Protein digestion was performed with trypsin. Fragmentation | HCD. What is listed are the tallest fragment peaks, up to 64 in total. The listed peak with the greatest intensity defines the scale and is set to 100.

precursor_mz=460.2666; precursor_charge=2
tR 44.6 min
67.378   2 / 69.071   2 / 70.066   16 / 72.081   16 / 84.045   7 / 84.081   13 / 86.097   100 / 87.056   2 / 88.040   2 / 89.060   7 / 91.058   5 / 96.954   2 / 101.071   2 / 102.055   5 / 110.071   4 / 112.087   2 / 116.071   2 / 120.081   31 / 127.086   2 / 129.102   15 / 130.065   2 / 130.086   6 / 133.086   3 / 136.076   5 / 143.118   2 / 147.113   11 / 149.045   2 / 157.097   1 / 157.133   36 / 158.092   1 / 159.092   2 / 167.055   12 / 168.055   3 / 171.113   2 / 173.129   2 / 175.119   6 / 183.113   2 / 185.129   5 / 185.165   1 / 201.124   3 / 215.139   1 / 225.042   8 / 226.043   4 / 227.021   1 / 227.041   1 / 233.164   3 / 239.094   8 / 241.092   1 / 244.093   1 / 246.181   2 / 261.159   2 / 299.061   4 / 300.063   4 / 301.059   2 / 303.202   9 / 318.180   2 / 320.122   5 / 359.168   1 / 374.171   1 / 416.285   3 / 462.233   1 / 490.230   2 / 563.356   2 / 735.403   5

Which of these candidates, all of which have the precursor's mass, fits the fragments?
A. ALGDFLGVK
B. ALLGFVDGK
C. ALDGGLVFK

A - ALGDFLGVK. Matched b and y ions by option: 7 for A, 3 for B and 4 for C.

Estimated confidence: 99%
Fragment annotation: immonium L/I = 86.097, a2 = 157.133, immonium F = 120.081, immonium V = 72.081, y1-H2O = 129.102, immonium K-NH3 = 84.081, y1 = 147.113, y3 = 303.202, y1-NH3 = 130.086, y7 = 735.403, b2 = 185.129, int. GDF = 320.122, y4 = 416.285, int. FL-CO = 233.164, y5 = 563.356, int. LG-CO = 143.118, int. FL = 261.159, immonium D = 88.040, int. LG = 171.113, y2 = 246.181, int. FLG = 318.180, int. GV = 157.097